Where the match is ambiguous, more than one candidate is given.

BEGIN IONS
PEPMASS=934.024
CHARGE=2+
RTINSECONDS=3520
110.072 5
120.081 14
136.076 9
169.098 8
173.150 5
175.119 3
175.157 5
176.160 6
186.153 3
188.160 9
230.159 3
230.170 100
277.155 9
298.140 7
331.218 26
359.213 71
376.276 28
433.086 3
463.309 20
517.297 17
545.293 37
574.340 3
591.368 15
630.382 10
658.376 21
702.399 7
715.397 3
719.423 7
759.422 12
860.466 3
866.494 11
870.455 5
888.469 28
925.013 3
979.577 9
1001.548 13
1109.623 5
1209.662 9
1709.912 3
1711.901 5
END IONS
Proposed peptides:
#1 [TMT6plex]-EWLTELFQQSK[TMT6plex] | 99%
Modifications: a TMT 6/10/11-plex tag on the N-terminus and a TMT 6/10/11-plex tag on K11
Elemental formula: C81[13C]8H137N17[15N]2O24
Calculated mass: 1866.0293 Da
Explained intensity: 84%
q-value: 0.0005
Protein: Eukaryotic translation initiation factor 4 gamma 2 (Eif4g2, Q62448)
Location: 687-697
Protein's organism: Mus musculus
Stretches of unproven order: none
Annotated peaks: y_1 +K[TMT6plex] = 376.276 | y_2 +S = 463.309 | y_3 +Q = 591.368 | y_4 +Q = 719.423 | y_5 +F = 866.494 | y_6 +L = 979.577 | y_8 +TE = 1209.662 | b_1 +[TMT6plex]-E = 359.213 | b_2 +W = 545.293 | b_3 +L = 658.376 | b_4 +T = 759.422 | b_5 +E = 888.469 | b_6 +L = 1001.548 | y_3-NH3 = 574.340 | y_4-NH3 = 702.399 | b_5-H2O = 870.455 | a_1 = 331.218 | a_2 = 517.297 | a_3 = 630.382 | a_5 = 860.466 | precursor-H2O(2+) = 925.013 | F immonium = 120.081 | cleaved tag = 230.170

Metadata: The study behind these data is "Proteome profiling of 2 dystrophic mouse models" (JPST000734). The origin of the sample is Mus musculus. Digest: trypsin. Spectra were acquired by HCD fragmentation; the instrument was Q Exactive.